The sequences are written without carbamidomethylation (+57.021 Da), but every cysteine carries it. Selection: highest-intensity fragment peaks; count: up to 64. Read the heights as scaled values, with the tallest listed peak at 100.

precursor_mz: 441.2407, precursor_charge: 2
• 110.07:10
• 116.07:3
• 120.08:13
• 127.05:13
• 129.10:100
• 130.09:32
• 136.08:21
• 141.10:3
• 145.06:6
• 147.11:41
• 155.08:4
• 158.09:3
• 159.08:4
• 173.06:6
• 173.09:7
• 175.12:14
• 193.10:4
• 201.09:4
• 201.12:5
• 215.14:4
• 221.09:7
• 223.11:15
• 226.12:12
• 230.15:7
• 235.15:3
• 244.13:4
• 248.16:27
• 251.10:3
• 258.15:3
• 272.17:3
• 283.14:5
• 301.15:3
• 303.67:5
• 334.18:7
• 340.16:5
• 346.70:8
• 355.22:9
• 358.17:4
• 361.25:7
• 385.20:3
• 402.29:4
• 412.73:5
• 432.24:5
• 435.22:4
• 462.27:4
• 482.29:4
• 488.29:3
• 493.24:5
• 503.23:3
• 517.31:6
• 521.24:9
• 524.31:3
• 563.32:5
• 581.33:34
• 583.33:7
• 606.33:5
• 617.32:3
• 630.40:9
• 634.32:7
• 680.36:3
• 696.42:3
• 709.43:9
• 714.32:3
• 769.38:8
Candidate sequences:
* GDKGYLTK, probability 0.99
Explained intensity: 69%; Backbone bonds with an ion: 7 of 7; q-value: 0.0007; From protein: Protein S100-A10 (S100A10, P60903); Residues: 21-28; Neutral mass: 880.467 Da; Order not fixed by the main ion series: none
Interpreted peaks: {"y1-H2O": 129.10, "y1-NH3": 130.09, "immonium Y": 136.08, "a2": 145.06, "y1": 147.11, "b2": 173.06, "int. GY-CO": 193.10, "int. LT": 215.14, "int. GY": 221.09, "y2-H2O": 230.15, "int. DK": 244.13, "y2": 248.16, "b3-H2O": 283.14, "b3": 301.15, "int. GYL": 334.18, "b4-H2O": 340.16, "y6-NH3²⁺": 346.70, "y6²⁺": 355.22, "b4": 358.17, "y3": 361.25, "y7²⁺": 412.73, "precursor-H2O²⁺": 432.24, "int. GYLT": 435.22, "int. KGYL": 462.27, "a5": 493.24, "b5-H2O": 503.23, "b5": 521.24, "y4": 524.31, "y5-H2O": 563.32, "y5": 581.33, "a6": 606.33, "b6": 634.32, "y6": 709.43}

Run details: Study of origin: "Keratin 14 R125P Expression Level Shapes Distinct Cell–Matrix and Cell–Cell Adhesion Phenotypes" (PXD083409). The analysed material came from Homo sapiens. The sample: material: integrin adhesion complexes from keratinocytes; time: 72 h culture; extract: DTBP-crosslinked integrin adhesion complex isolation, in-gel trypsin digestion. Proteolysis: trypsin. The mass spectrometer used for acquisition was Q Exactive HF.